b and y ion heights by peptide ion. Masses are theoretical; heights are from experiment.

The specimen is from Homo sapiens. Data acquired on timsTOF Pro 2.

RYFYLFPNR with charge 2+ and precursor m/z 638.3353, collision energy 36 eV
386.215	85 <y3>
467.240	73 <b3>
533.283	100 <y4>
630.303	89 <b4>
646.367	69 <y5>
743.388	45 <b5>
809.430	60 <y6>
890.456	36 <b6>
956.499	57 <y7>
1101.552	55 <b8>
1119.562	73 <y8>

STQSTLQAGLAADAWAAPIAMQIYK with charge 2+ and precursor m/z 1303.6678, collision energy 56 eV
682.359	76 <y5>
746.368	59 <b7>
753.396	66 <y6>
817.405	80 <b8>
866.480	90 <y7>
874.427	50 <b9>
963.533	81 <y8>
987.511	67 <b10>
1034.570	56 <y9>
1105.607	100 <y10>
1129.585	62 <b12>
1244.612	70 <b13>
1291.687	80 <y11>
1315.649	31 <b14>
1619.825	65 <y15>

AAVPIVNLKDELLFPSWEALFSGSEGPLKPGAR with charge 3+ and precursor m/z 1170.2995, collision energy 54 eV
398.245	78 <y8++>
400.230	71 <y4>
452.287	41 <b5>
528.325	29 <y5>
551.355	100 <b6>
665.398	7 <b7>
778.482	43 <b8>
795.484	48 <y8>
901.465	98 <y17++>
947.527	52 <b17++>
993.508	90 <y19++>
1011.558	51 <y10>
1068.580	40 <y11>
1104.109	39 <b20++>
1302.680	29 <y13>

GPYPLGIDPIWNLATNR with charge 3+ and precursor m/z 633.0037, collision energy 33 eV
318.145	57 <b3>
437.730	11 <y7++>
461.247	61 <y4>
574.331	75 <y5>
688.374	72 <y6>
698.387	76 <b7>
813.414	89 <b8>
871.965	91 <y15++>
874.453	100 <y7>
910.467	57 <b9>
1023.551	75 <b10>
1209.630	39 <b11>
1323.673	98 <b12>

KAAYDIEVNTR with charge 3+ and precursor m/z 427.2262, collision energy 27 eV
271.176	71 <b3>
276.167	98 <y2>
390.210	100 <y3>
489.278	62 <y4>
549.267	74 <b5>
618.321	93 <y5>
662.351	39 <b6>

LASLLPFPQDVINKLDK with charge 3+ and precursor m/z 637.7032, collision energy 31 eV
272.160	60 <b3>
385.245	75 <b4>
472.774	28 <y8++>
498.329	40 <b5>
503.319	31 <y4>
585.330	73 <y10++>
617.362	27 <y5>
658.864	38 <y11++>
707.390	100 <y12++>
730.446	21 <y6>
742.450	30 <b7>
763.932	57 <y13++>
820.475	20 <y14++>
829.514	16 <y7>
863.991	80 <y15++>
899.509	28 <y16++>
944.541	18 <y8>
1072.600	21 <y9>
1169.652	24 <y10>
1413.774	20 <y12>

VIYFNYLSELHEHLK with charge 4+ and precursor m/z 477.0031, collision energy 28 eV
376.223	67 <b3>
388.724	100 <y6++>
397.256	64 <y3>
496.762	59 <y8++>
523.292	49 <b4>
526.298	59 <y4>
553.304	6 <y9++>
663.357	53 <y5>
691.857	60 <y11++>
776.441	76 <y6>
800.398	40 <b6>
905.484	17 <y7>
992.516	54 <y8>

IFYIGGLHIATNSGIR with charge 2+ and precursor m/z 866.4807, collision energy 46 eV
261.160	73 <b2>
424.223	42 <b3>
432.257	62 <y4>
537.307	55 <b4>
546.299	55 <y5>
647.347	66 <y6>
651.350	61 <b6>
718.384	82 <y7>
831.468	44 <y8>
901.493	29 <b8>
968.527	100 <y9>
1014.577	58 <b9>
1195.654	68 <y12>
1308.738	46 <y13>

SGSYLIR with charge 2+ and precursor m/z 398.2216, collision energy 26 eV
288.203	18 <y2>
401.287	49 <y3>
508.240	13 <b5>
564.350	44 <y4>
651.382	100 <y5>
708.404	24 <y6>

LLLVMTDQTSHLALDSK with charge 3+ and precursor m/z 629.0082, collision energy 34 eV
340.259	59 <b3>
349.172	74 <y3>
533.293	44 <y5>
646.377	35 <y6>
658.328	61 <y12++>
676.866	54 <b12++>
723.848	41 <y13++>
773.383	60 <y14++>
829.925	100 <y15++>
886.467	40 <y16++>
971.516	62 <y9>

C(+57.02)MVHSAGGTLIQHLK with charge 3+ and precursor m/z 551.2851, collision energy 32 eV
260.197	78 <y2>
292.078	100 <b2>
319.703	26 <y5++>
391.147	49 <b3>
397.256	27 <y3>
525.314	61 <y4>
528.206	69 <b4>
615.238	38 <b5>
631.354	61 <y12++>
638.398	48 <y5>
686.275	25 <b6>
696.829	26 <b13++>
743.296	44 <b7>
751.482	73 <y6>
800.318	52 <b8>
852.530	24 <y7>
901.365	39 <b9>
909.552	46 <y8>
966.573	77 <y9>
1014.450	38 <b10>
1037.610	35 <y10>
1124.642	65 <y11>

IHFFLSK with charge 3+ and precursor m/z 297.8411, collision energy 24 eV
234.145	40 <y2>
251.150	52 <b2>
347.229	100 <y3>
389.716	61 <y6++>
398.219	82 <b3>
494.297	41 <y4>
545.287	43 <b4>

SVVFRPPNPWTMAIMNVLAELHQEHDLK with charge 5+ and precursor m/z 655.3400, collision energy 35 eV
260.197	40 <y2>
375.224	36 <y3>
433.245	4 <b4>
510.267	44 <y8++>
512.283	25 <y4>
574.788	70 <y9++>
589.346	60 <b5>
590.817	35 <b10++>
610.307	95 <y10++>
641.325	34 <y5>
641.341	45 <b11++>
666.849	88 <y11++>
686.398	40 <b6>
716.383	48 <y12++>
742.379	75 <b13++>
769.384	100 <y6>
773.405	53 <y13++>
838.925	43 <y14++>
895.467	15 <y15++>
897.494	38 <b8>
906.443	48 <y7>
930.985	48 <y16++>
996.506	36 <y17++>
1019.527	31 <y8>
1047.030	32 <y18++>
1148.569	16 <y9>
1180.626	32 <b10>
1219.607	39 <y10>
1252.651	5 <b22++>
1281.674	14 <b11>
1332.691	33 <y11>
1342.670	42 <y23++>
1431.759	22 <y12>

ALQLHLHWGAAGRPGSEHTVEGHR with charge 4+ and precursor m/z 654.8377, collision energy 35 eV
313.187	16 <b3>
369.199	47 <y3>
407.240	77 <b7++>
498.242	75 <y4>
563.330	42 <b5>
597.310	46 <y5>
676.414	41 <b6>
698.358	7 <y6>
709.848	62 <y13++>
745.366	100 <y14++>
780.885	61 <y15++>
809.396	83 <y16++>
813.473	31 <b7>
835.417	23 <y7>
891.463	78 <b17++>
902.435	53 <y17++>
970.965	42 <y18++>
1027.507	72 <y19++>
1051.492	31 <y9>
1108.513	68 <y10>
1205.566	25 <y11>
1221.612	42 <b23++>